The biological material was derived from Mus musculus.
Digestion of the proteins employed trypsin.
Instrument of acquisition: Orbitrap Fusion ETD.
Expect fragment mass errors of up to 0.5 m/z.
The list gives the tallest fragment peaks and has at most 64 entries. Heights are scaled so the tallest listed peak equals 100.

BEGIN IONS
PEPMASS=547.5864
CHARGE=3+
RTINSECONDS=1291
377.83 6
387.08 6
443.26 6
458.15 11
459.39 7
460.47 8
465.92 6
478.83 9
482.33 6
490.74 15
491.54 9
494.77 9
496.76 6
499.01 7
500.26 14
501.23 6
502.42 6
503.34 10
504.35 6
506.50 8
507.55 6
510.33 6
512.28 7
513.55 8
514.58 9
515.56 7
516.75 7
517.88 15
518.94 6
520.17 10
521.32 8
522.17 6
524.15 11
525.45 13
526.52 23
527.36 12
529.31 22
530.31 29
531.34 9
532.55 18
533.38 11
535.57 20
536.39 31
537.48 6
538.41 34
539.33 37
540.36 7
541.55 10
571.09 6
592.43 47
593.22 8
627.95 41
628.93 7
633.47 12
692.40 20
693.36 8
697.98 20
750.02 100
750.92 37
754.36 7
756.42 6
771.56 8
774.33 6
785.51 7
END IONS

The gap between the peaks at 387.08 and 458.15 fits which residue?
The interval measures 71.07 and matches alanine (A), residue mass 71.04.

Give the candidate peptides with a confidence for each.
AADEALNAMPSNGSHR, 0.99

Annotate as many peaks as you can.
387.08 b4; 458.15 b5; 478.83 y9(2+); 592.43 y11(2+); 627.95 y12(2+); 692.40 y13(2+); 750.02 y14(2+); 754.36 y7; 756.42 b8

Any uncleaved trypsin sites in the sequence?
It has none.

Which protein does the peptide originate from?
Stromal interaction molecule 1 (Stim1, P70302), residues 543 to 558.

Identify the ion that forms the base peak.
The ion y14(2+) gives the peak at m/z 750.02; it corresponds to the last 14 residues (DEALNAMPSNGSHR), charge 2+.